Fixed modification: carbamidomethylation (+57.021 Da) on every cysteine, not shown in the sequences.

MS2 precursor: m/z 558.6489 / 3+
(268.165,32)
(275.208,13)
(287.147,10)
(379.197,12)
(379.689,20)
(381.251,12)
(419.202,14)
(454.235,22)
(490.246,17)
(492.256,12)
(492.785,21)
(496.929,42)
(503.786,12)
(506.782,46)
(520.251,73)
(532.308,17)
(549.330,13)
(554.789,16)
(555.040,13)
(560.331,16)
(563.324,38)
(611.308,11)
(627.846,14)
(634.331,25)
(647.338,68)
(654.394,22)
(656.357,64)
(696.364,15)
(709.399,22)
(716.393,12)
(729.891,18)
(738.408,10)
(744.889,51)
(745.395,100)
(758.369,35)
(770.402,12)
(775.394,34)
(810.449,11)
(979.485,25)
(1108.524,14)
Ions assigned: 654.394 is y6+, 770.402 is b6+, 454.235 is b7++ +H
Best match: IRELEEHIATPPLR (60%)
Precursor neutral mass: 1672.925 Da
Probably co-isolated: FRDTPKPGILEGFQDEQKK [z=4] - 275.208 is y2+, 419.202 is b3+, 520.251 is b4+, 532.308 is y4+, 647.338 is y5+, 745.395 is b6+, 775.394 is y6+, 979.485 is y8+, 1108.524 is y9+

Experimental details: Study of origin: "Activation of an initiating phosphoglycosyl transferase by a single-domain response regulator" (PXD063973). Taxon: Myxococcus xanthus DK 1622. Conditions of this sample: strain: DK1622 background; material: cells. For digestion, trypsin was used. MS/MS on Orbitrap Exploris 480, fragmentation by HCD.